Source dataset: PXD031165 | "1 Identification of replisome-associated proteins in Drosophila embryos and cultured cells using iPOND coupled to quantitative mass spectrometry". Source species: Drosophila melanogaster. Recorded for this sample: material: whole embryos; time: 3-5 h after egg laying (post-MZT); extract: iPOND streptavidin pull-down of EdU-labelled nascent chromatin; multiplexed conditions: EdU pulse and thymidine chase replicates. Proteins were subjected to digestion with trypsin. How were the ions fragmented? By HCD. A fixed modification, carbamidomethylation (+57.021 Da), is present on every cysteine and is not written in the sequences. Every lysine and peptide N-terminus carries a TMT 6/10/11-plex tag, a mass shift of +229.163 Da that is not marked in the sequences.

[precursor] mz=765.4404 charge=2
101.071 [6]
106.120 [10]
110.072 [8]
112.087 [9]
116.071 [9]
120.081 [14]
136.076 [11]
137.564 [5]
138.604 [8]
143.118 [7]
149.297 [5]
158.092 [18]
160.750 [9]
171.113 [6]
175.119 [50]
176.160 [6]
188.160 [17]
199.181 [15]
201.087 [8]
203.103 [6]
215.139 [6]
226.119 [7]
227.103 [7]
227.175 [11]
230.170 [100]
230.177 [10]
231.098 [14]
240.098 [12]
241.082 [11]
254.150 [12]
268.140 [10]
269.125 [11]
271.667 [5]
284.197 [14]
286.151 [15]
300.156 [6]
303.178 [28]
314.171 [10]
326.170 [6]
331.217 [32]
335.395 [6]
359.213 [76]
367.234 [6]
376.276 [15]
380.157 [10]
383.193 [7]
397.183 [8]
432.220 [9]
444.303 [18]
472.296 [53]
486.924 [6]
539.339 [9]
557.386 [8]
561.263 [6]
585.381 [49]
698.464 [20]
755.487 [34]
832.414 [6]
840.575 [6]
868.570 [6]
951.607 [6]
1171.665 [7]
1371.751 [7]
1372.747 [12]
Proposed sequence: ELLLGLTEEQR (0.99)
Monoisotopic mass: 1528.8664 Da
Share of listed intensity explained: 68%
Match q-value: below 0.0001
Protein's organism: Drosophila melanogaster
Observed mass: 1528.866 Da
Residues whose order the peaks leave open: none
Fragment assignments: 101.071 [imm Q] | 112.087 [imm R-NH3] | 143.118 [LG-CO internal] | 158.092 [y1-NH3] | 171.113 [LG internal] | 175.119 [y1] | 199.181 [LL-CO internal] | 203.103 [TE-CO internal] | 215.139 [LT internal] | 227.175 [LL internal] | 230.170 [tag ion] | 231.098 [TE internal] | 284.197 [LLG internal] | 286.151 [y2-NH3] | 303.178 [y2] | 331.217 [a1] | 359.213 [b1] | 432.220 [y3] | 444.303 [a2] | 472.296 [b2] | 557.386 [a3] | 561.263 [y4] | 585.381 [b3] | 698.464 [b4] | 755.487 [b5] | 832.414 [y7] | 840.575 [a6] | 868.570 [b6] | 951.607 [b7-H2O] | 1171.665 [y10]